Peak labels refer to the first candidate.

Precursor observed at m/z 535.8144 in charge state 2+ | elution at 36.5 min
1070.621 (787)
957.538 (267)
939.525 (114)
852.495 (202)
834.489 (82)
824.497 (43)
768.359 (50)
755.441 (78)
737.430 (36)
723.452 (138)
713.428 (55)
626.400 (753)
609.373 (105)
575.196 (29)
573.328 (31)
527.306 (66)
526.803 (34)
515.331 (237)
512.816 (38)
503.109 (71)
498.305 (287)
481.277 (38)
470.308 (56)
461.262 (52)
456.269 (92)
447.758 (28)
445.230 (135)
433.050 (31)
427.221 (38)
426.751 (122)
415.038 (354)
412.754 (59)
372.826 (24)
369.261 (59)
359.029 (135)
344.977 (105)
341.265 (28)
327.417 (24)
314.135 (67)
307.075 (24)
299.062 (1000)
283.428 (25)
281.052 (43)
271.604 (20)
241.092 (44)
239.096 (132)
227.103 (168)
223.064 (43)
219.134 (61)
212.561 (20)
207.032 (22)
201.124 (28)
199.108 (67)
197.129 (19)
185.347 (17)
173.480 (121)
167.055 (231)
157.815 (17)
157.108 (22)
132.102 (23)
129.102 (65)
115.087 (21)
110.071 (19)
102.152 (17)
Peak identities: 132.102 [y1]; 201.124 [y2-H2O]; 219.134 [y2]; 314.135 [internal PES]; 341.265 [a3]; 369.261 [b3]; 426.751 [b7++]; 427.221 [y4-H2O]; 445.230 [y4]; 461.262 [b8-H2O++]; 470.308 [a4]; 481.277 [b4-NH3]; 498.305 [b4]; 527.306 [prec-NH3++]; 573.328 [y5]; 609.373 [b5-NH3]; 626.400 [b5]; 723.452 [b6]; 824.497 [a7]; 834.489 [b7-H2O]; 852.495 [b7]; 939.525 [b8]; 1070.621 [prec]
Hits:
  RVLEKPESL: 0.99
Mass error: +1.0 ppm
Matched intensity: 46%
Backbone bonds with an ion: 6 of 8
Protein: Tight junction-associated protein 1 (TJAP1, Q5JTD0)
Residues: 234-242
Taxon: Homo sapiens
Measured neutral mass: 1069.614 Da
Stretches of unproven order: R1-L3

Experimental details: Sample origin: Homo sapiens. The sample: run type: fraction series; strain: SK-N-MC expressing HLA-A*02:01; material: cells; health: Ewing sarcoma; treatment: untreated; extract: HLA class I peptides (bb7.2 immunoprecipitation); fraction: 3. Take into account that no protease digestion was applied to these peptides. Which instrument? Orbitrap Fusion.